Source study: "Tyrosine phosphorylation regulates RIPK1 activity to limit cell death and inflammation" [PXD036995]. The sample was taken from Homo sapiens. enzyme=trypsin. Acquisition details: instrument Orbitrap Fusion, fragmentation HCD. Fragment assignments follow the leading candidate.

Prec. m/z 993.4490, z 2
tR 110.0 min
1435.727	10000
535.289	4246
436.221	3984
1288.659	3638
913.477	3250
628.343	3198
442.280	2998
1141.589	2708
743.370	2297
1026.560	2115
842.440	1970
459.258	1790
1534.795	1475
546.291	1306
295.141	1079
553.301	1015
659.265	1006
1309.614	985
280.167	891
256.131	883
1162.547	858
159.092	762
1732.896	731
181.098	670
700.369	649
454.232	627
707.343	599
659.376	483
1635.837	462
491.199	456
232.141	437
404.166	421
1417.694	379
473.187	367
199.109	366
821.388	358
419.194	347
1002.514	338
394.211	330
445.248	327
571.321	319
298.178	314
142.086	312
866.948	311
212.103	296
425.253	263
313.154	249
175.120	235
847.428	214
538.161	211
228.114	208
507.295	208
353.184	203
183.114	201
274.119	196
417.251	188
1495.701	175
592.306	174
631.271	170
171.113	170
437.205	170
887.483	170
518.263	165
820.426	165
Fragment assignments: immonium W = 159.092; b3 = 404.166; y4 = 459.258; b4-H2O = 473.187; b4 = 491.199; y5 = 546.291; b5-H2O = 659.265; y6 = 659.376; y8 = 887.483; y9 = 1002.514; y10 = 1162.547; y11 = 1309.614; y12 = 1495.701
Ranking:
1. C[Pyro-carbamidomethyl]FLSWFC[Carbamidomethyl]DDILSPNTK 0.40
Observed mass: 1984.883 Da